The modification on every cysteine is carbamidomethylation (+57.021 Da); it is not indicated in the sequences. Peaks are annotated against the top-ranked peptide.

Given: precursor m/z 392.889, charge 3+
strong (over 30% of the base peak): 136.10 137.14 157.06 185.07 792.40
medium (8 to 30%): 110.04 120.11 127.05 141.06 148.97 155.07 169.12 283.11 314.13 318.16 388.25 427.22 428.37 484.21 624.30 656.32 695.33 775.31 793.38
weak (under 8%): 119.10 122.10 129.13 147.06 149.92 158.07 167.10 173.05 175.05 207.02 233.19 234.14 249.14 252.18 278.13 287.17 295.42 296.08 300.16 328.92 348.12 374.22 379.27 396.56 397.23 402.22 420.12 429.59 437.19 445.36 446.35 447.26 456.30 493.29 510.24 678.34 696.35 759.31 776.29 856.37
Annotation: y(2) +ER(+10) = 314.13, y(3) +L = 427.22, y(6) +ANM(ox) = 759.31, y(7) +P = 856.37, y(2)-H2O = 296.08, a(2) = 157.06, y(1) or b(2) = 185.07
Best hit: ALK(+8)PANM(ox)LER(+10) [0.98]
Share of listed intensity explained: 17% | Bond coverage: 4 of 9

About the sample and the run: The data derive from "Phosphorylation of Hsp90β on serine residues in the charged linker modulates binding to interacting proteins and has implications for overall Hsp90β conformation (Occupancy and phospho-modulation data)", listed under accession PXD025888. Taxonomy: Homo sapiens. Acquisition instrument: Orbitrap Fusion. Low-resolution MS/MS; allow 0.5 m/z on fragment masses.